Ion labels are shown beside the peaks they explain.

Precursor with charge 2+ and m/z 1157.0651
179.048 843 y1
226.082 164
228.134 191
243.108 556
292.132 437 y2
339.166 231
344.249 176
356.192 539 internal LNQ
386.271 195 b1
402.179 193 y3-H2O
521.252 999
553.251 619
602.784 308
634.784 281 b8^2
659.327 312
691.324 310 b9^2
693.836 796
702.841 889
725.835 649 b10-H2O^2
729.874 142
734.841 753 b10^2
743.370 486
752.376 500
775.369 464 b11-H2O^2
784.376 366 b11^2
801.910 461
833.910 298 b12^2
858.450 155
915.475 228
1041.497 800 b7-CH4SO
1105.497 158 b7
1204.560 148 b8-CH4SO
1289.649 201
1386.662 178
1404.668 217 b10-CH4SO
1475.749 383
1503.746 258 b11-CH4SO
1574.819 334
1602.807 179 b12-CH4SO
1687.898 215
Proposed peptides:
1. (tmt)-RM(ox)PC(cam)AEDYLSVVLNQLC(cam), 75%
2. (tmt)-RMP(ox)C(cam)AEDYLSVVLNQLC(cam), 20%
Protein match: Albumin (ALB, P02768) | Protein positions: 469-485 | Protein's organism: Homo sapiens | Precursor neutral mass: 2312.116 Da

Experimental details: Source species: Homo sapiens. Experimental condition: material: lung tissue; clinical group: never-smoker lung adenocarcinoma without EGFR or ALK alteration; extract: tryptic peptides, high-pH reversed-phase fraction, global proteome; fraction: 24. Proteins were digested with trypsin. Acquired on Q Exactive with HCD.